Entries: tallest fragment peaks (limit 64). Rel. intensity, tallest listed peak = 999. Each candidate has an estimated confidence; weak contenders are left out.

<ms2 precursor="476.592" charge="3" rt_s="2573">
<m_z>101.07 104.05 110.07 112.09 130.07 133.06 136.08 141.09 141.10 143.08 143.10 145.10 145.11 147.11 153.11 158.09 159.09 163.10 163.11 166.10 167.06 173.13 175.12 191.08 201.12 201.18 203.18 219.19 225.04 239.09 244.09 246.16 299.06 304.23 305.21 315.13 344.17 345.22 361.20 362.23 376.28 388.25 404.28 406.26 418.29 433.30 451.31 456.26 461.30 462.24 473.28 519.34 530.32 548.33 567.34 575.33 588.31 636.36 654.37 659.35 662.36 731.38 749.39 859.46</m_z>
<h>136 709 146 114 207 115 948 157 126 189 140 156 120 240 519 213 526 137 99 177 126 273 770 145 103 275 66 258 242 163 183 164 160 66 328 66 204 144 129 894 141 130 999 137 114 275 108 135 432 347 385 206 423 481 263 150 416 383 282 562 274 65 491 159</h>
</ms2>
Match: (itraq8)-GVSMSSLTWR 0.99
Modifications: an iTRAQ 8-plex tag on the N-terminus | Chemical formula: C55[13C]7H102N17[15N]O18S | Calculated monoisotopic mass: 1426.7545 Da | Cleavages seen: 9 of 9 | Measured neutral mass: 1426.754 Da | Stretches of unproven order: none
Labelled peaks: [(104.05, "imm M"), (112.09, "imm R-NH3"), (158.09, "y1-NH3"), (159.09, "imm W"), (175.12, "y1"), (305.21, "whole tag"), (344.17, "y2-NH3"), (361.20, "y2"), (362.23, "b1"), (433.30, "a2"), (461.30, "b2"), (462.24, "y3"), (530.32, "b3-H2O"), (548.33, "b3"), (575.33, "y4"), (662.36, "y5"), (731.38, "y6-H2O"), (749.39, "y6")]

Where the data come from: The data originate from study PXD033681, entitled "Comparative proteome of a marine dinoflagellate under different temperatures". This one is from Prorocentrum donghaiense. Recorded for this sample: material: cells; medium: K medium in filtered seawater (30 psu); itraq mix: 19, 22, 25 and 28 °C, two biological replicates each. Proteolysis was carried out with trypsin. Acquisition details: instrument Q Exactive, fragmentation HCD.